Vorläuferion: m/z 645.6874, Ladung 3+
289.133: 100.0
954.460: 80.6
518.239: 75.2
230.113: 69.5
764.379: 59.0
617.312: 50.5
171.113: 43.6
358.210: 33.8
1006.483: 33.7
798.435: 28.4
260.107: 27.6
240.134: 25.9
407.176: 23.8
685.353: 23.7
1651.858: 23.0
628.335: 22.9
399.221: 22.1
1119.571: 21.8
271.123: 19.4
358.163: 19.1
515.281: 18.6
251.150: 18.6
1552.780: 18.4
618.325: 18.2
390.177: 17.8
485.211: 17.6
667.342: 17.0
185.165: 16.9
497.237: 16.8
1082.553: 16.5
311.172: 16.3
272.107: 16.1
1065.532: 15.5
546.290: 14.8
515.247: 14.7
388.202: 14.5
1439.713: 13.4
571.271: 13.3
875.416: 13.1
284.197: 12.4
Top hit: GIIVLEDLKPDYFVADK
Certainty: 0.90
Competing matches: none found
Modified residues: none | Molecular formula: C91H143N19O27 | Monoisotopic mass: 1934.0401 Da | Mass error: +0.1 ppm | Matched intensity: 20% | Backbone bonds with an ion: 6 of 16 | Precursor neutral mass: 1934.040 Da | Stretches of unproven order: G1-I2, E6-L8, P10-K17
Marked peaks: b2 = 171.113, b3 = 284.197, y8 = 954.460, y9-NH3 = 1065.532, y9 = 1082.553, y12 = 1439.713, y13 = 1552.780, y14 = 1651.858

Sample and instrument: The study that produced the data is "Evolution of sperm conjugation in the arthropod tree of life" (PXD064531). Experimental condition: organism: Cuerna striata; material: spermatostyles (pooled from several males); extract: SDS-PAGE gel slice, in-gel tryptic digest; fraction: gel slice 2. enzyme=trypsin. Source instrument: Orbitrap Fusion Lumos.